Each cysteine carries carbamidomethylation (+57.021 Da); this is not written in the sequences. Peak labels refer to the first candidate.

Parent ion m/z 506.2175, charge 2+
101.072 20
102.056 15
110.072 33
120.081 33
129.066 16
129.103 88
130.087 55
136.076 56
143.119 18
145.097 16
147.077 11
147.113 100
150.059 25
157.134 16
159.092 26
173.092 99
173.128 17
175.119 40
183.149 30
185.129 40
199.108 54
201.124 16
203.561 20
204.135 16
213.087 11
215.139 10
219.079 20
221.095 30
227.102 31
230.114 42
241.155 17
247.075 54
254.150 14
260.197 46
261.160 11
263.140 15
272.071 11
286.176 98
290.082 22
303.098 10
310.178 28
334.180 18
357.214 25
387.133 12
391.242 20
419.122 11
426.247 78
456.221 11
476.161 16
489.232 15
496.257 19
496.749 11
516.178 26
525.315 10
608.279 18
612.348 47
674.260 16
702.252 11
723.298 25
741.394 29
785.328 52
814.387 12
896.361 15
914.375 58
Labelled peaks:
147.113: y1
129.103: y1-H2O
914.375: y6
136.076: Y immonium
130.087: y1-NH3
199.108: a2
785.328: y5
227.102: b2
310.178: y2
159.092: W immonium
516.178: b4
496.257: y3
608.279: y4-NH3
476.161: int CEW
674.260: a5
102.056: E immonium
896.361: y6-H2O
387.133: b3
702.252: b5
419.122: int ECE
Leading candidate: PECEWYK
Est. probability: 99%
Modified residues: only the fixed ones
Calculated monoisotopic mass: 1010.4168 Da
Mass error: +3.6 ppm
Share of listed intensity explained: 38%
Protein: Titin (TTN, Q8WZ42)
Residues: 2107-2113
Taxon: Homo sapiens
Neutral mass: 1010.420 Da
Peptide ends: one end was not made by the enzyme

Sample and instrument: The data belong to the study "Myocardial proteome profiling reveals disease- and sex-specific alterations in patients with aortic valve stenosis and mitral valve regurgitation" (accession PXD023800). The analysed material came from Homo sapiens. Sample conditions: run type: pooled QC; method: Q Exactive HF-X, label-free data-dependent acquisition, unfractionated. The proteins were cleaved with trypsin. Fragmentation technique: HCD.